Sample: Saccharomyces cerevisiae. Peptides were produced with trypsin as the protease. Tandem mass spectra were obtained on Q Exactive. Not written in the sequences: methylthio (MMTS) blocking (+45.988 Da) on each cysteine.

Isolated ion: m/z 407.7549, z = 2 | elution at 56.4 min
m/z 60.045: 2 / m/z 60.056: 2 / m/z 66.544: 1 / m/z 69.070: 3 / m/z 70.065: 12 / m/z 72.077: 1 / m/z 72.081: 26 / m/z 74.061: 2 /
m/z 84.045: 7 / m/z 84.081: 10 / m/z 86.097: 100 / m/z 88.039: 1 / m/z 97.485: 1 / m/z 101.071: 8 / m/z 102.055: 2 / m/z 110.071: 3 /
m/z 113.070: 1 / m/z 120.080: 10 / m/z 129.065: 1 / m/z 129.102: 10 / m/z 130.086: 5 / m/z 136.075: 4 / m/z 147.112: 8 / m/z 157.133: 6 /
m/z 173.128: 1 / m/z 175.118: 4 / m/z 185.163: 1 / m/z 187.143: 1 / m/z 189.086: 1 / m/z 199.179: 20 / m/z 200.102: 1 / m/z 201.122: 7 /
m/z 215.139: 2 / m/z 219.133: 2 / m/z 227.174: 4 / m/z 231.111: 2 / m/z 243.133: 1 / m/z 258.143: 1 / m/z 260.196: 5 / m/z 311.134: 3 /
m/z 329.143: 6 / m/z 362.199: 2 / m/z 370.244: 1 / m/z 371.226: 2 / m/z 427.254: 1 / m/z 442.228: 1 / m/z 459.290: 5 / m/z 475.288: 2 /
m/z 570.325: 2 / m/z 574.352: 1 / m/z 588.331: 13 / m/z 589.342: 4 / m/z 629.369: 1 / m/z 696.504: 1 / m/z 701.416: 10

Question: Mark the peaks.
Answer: [(84.045, "imm E-H2O"), (84.081, "imm K-NH3"), (86.097, "imm L/I"), (101.071, "imm Q"), (102.055, "imm E"), (129.102, "y1-H2O"), (130.086, "y1-NH3"), (147.112, "y1"), (199.179, "a2"), (200.102, "AQ internal"), (215.139, "LE-CO internal"), (227.174, "b2"), (243.133, "LE internal"), (260.196, "y2"), (311.134, "EAQ-H2O internal"), (329.143, "EAQ internal"), (370.244, "y3-H2O"), (371.226, "y3-NH3"), (427.254, "b4"), (442.228, "LEAQ internal"), (459.290, "y4"), (570.325, "y5-H2O"), (588.331, "y5"), (701.416, "y6")]

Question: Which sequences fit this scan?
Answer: ILEAQLK
Assignment confidence: 99%
Close rivals: n/a

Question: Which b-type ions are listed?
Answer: b2 and b4.

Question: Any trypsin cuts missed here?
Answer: It has none.

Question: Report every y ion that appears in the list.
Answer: y1, y2, y4, y5 and y6.

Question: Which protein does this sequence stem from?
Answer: Clathrin coat assembly protein AP180A (YAP1801, P38856), residues 311 to 317.